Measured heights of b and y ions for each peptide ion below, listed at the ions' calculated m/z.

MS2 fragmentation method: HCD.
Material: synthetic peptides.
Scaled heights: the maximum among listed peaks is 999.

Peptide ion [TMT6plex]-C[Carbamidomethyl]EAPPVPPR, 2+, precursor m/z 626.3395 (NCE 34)
175.119	370	y1
272.172	90	y2
331.703	30	y6 2+
369.224	569	y3
390.201	280	b1
519.243	639	b2
565.346	90	y5
590.281	999	b3
662.398	629	y6
687.333	190	b4
733.436	470	y7
784.386	40	b5
862.478	180	y8
883.455	869	b6

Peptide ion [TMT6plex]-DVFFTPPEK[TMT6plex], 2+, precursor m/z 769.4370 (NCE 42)
345.197	999	b1
350.216	20	y4 2+
376.276	310	y1
444.266	539	b2
505.318	70	y2
591.334	509	b3
602.371	390	y3
699.424	679	y4
738.402	230	b4
800.472	70	y5
839.450	90	b5
947.540	10	y6

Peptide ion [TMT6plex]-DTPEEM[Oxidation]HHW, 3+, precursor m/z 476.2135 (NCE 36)
205.097	30	y1
342.156	220	y2
345.197	240	b1
446.245	999	b2
479.215	60	y3
626.250	20	y4
672.340	160	b4
801.383	90	b5
948.418	30	b6

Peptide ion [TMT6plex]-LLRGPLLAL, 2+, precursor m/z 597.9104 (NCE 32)
132.102	100	y1
203.139	230	y2
316.223	30	y3
335.234	60	b4 2+
343.254	120	b1
383.760	30	b5 2+
440.303	190	b6 2+
456.338	40	b2
496.845	719	b7 2+
526.360	40	y5
532.363	999	b8 2+
583.381	30	y6
612.439	100	b3
669.461	20	b4
739.482	40	y7
852.567	110	y8
879.598	80	b6
992.682	100	b7
1063.719	30	b8

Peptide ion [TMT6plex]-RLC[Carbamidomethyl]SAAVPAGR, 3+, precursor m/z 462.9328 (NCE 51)
175.119	999	y1
193.639	200	b1 2+
200.619	60	y4 2+
232.140	160	y2
250.153	30	y5 2+
250.181	20	b2 2+
303.178	330	y3
330.197	80	b3 2+
364.706	60	y8 2+
373.713	190	b4 2+
386.271	110	b1
400.230	749	y4
409.231	290	b5 2+
444.750	200	b6 2+
494.284	20	b7 2+
570.336	60	y6
641.373	70	y7
728.405	70	y8
746.418	120	b4
817.455	220	b5
888.492	110	b6

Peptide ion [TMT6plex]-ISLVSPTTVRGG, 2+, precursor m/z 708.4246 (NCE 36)
133.061	10	y2
289.162	120	y3
343.254	999	b1
388.230	90	y4
430.286	619	b2
489.278	60	y5
543.370	629	b3
590.326	20	y6
642.439	799	b4
670.909	50	b11 2+
687.378	350	y7
729.471	779	b5
774.410	500	y8
873.479	320	y9
927.571	100	b7
986.563	180	y10
1028.619	90	b8
1073.595	899	y11
1127.687	40	b9

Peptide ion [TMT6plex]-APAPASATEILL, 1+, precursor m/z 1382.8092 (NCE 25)
301.207	220	b1
398.260	30	b2
469.297	440	b3
566.350	20	b4
637.387	220	b5
724.419	160	b6
795.456	290	b7
896.504	220	b8
914.519	210	y9
1025.547	559	b9
1082.609	659	y11
1138.631	989	b10
1251.715	999	b11

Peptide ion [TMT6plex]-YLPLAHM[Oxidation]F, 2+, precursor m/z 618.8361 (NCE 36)
166.086	20	y1
313.122	70	y2
393.234	160	b1
450.181	50	y3
462.779	130	b6 2+
506.318	470	b2
521.218	10	y4
536.297	30	b7 2+
603.370	70	b3
716.454	470	b4
787.492	999	b5
924.550	30	b6

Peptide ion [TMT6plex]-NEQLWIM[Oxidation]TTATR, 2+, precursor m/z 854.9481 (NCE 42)
175.119	599	y1
276.167	80	y2
344.213	470	b1
347.204	210	y3
448.251	410	y4
473.256	609	b2
549.299	190	y5
601.314	999	b3
714.398	889	b4
900.478	390	b5
1013.562	110	b6

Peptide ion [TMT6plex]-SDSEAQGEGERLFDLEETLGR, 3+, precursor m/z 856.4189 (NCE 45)
175.119	999	y1
232.140	200	y2
317.202	300	b1
345.224	140	y3
432.229	589	b2
446.272	440	y4
519.261	260	b3
575.315	280	y5
648.304	949	b4
688.318	40	b11 2+
704.357	170	y6
719.341	430	b5
767.897	50	y13 2+
817.441	819	y7
847.399	310	b6
875.908	619	b14 2+
904.421	290	b7
932.468	280	y8
960.477	120	y17 2+
996.971	60	b16 2+
1033.464	130	b8
1068.514	50	y19 2+
1079.537	230	y9
1192.621	210	y10
1219.528	90	b10

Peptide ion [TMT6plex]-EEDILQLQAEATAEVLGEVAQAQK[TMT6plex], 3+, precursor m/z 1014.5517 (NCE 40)
352.219	50	y4 2+
359.213	80	b1
376.276	360	y1
488.255	40	b2
504.334	310	y2
575.371	350	y3
603.282	400	b3
703.430	220	y4
716.366	689	b4
774.467	360	y5
829.450	599	b5
873.536	170	y6
957.509	999	b6
1002.578	90	y7
1059.600	350	y8
1070.593	440	b7
1172.684	140	y9
1198.652	270	b8
1269.689	110	b9
1271.752	50	y10
1398.731	130	b10
1400.795	50	y11
1469.769	40	b11
1471.832	20	y12
1570.816	10	b12

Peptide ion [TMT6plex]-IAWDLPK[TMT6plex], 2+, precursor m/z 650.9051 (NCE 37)
343.254	450	b1
376.276	230	y1
414.291	370	b2
473.328	999	y2
586.413	470	y3
600.371	100	b3
701.440	150	y4
715.398	869	b4
828.482	250	b5
887.519	140	y5
925.534	10	b6
958.556	220	y6

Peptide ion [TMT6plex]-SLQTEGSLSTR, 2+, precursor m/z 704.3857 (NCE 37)
175.119	999	y1
276.167	160	y2
317.202	749	b1
363.199	130	y3
430.286	420	b2
558.345	739	b3
620.336	899	y6
659.393	340	b4
749.379	290	y7
788.435	569	b5
845.457	400	b6
850.427	519	y8
932.489	979	b7
978.485	599	y9
1045.573	300	b8
1091.569	649	y10
1132.605	220	b9
1233.652	430	b10